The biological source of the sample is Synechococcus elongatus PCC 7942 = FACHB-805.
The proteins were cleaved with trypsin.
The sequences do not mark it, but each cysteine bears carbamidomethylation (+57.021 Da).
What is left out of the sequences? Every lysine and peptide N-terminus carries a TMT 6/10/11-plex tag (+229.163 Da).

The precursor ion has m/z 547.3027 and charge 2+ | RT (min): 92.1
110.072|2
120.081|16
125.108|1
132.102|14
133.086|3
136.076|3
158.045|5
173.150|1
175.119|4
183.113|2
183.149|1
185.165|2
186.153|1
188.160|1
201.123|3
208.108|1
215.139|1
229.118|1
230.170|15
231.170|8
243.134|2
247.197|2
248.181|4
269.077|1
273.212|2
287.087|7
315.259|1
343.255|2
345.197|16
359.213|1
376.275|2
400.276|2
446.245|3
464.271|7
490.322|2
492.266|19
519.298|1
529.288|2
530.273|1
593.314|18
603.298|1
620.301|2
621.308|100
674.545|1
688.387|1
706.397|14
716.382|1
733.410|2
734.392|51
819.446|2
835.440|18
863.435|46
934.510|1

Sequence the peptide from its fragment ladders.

With a charge of 2+, the precursor at m/z 547.3027 amounts to 1092.591 Da as a neutral molecule.

b ions: N-terminus first, starting mass one proton (1.007):
b1 345.197: +344.190 = D with the terminal +229.16
b2 492.266: +147.069 = F
b3 621.308: +129.042 = E
b4 734.392: +113.084 = L/I
b5 863.435: +129.043 = E
From the last b ion up to MH+ less water: 212.15 = a gap consistent with L/I + V

The steps fix DFELE(212.15 Da), where a mass stands for residues that they leave open. Read L as L or I.

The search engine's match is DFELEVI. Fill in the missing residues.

The gap of 212.15 is VI, calculated 212.152.
Total: 1092.591 Da calculated, 1092.591 Da from the precursor.

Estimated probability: 99%
Marked peaks: 132.102 (y1) | 231.170 (y2) | 345.197 (b1) | 492.266 (b2) | 621.308 (b3) | 734.392 (b4) | 863.435 (b5) | 603.298 (b3-H2O) | 716.382 (b4-H2O) | 464.271 (a2) | 593.314 (a3) | 706.397 (a4) | 835.440 (a5) | 201.123 (internal EV-CO) | 215.139 (internal EL-CO) | 229.118 (internal EV) | 243.134 (internal EL) | 120.081 (imm. F) | 230.170 (whole tag)